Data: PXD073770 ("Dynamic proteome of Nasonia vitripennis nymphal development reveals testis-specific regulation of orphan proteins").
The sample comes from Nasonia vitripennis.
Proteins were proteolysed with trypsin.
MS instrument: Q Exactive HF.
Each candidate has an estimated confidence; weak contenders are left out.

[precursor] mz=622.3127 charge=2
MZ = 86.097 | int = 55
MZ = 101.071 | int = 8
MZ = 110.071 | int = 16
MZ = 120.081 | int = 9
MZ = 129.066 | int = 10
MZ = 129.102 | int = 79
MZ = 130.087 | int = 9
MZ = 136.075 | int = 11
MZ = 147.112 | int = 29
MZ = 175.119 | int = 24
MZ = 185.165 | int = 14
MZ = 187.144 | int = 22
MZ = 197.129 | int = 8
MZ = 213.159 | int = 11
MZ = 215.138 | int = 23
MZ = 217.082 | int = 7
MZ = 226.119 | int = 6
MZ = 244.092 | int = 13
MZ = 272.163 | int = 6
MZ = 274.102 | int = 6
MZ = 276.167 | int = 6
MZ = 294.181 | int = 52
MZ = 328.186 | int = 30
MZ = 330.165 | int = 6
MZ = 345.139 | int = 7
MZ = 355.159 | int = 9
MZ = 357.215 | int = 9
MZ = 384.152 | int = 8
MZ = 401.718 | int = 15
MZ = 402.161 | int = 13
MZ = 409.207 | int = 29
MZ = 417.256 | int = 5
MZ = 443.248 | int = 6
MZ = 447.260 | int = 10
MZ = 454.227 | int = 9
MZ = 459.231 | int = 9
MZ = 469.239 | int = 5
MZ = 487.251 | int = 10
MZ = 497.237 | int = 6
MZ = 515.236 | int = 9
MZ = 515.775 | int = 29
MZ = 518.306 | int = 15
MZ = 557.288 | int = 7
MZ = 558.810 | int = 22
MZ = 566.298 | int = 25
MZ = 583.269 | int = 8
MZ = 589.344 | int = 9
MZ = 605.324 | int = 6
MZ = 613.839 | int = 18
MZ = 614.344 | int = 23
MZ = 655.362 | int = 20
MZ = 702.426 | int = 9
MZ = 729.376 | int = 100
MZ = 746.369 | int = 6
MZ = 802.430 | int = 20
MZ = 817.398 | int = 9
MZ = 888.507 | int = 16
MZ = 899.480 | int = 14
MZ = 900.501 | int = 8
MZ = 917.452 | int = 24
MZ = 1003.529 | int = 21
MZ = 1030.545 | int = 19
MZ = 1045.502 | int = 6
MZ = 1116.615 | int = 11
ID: AGDTGIPQEVEK (very strong, 99%)
Theoretical neutral mass: 1242.6092 Da
Error: +1.3 ppm
Intensity explained: 37%
Order taken from the database: A1-G2, P7-E11
Fragment matches: 86.10: immonium L/I | 101.07: a2 | 129.07: b2 | 129.10: y1-H2O | 130.09: y1-NH3 | 147.11: y1 | 244.09: b3 | 274.10: int. GDT | 345.14: b4 | 355.16: int. PQE | 357.22: y3-H2O | 384.15: b5-H2O | 402.16: b5 | 454.23: int. PQEV | 497.24: b6-H2O | 583.27: int. PQEVE | 729.38: y6 | 899.48: y8
Probable co-eluting peptide: LTLDFHTNKR, 2+, precursor 622.84. Ions: 175.12: y1 | 215.14: b2 | 417.26: y3 | 443.25: b4 | 518.31: y4 | 655.36: y5 | 802.43: y6 | 917.45: y7 | 1030.55: y8